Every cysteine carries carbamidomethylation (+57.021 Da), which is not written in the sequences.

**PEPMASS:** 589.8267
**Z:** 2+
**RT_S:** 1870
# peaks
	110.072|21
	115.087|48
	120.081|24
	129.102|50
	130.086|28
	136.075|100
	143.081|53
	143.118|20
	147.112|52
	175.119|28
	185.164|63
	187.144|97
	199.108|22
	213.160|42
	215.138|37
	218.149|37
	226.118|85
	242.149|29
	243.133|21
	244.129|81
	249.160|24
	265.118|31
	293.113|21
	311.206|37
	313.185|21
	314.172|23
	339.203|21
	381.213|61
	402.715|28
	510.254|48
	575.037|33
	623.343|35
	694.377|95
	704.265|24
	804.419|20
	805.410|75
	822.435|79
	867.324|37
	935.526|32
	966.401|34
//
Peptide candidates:
#1 AATLQAIEYAK [99%]
PTMs: none
Chemical formula: C53H87N13O17
Calculated mass: 1177.6343 Da
Error: +3.9 ppm
Intensity explained: 76%
Backbone bonds with an ion: 9 of 10
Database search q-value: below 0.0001
Neutral mass: 1177.639 Da
Order not shown by the fragments: none
Assigned peaks: immonium Y = 136.08, internal TL-CO = 187.14, y6 = 694.38, b3-H2O = 226.12, b3 = 244.13, y7 = 822.44, y7-NH3 = 805.41, y3 = 381.21, b2 = 143.08, y1 = 147.11, y1-H2O = 129.10, a2 = 115.09, y4 = 510.25, internal TL = 215.14, y2 = 218.15, y5 = 623.34, y8 = 935.53, internal EY-CO = 265.12, internal LQ = 242.15, y7-H2O++ = 402.72, y1-NH3 = 130.09, internal AIE = 314.17, internal IE = 243.13, internal LQA = 313.19, b4-H2O = 339.20, internal EY = 293.11, y7-H2O = 804.42

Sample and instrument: Digestion: trypsin. Measured on Q Exactive (HCD).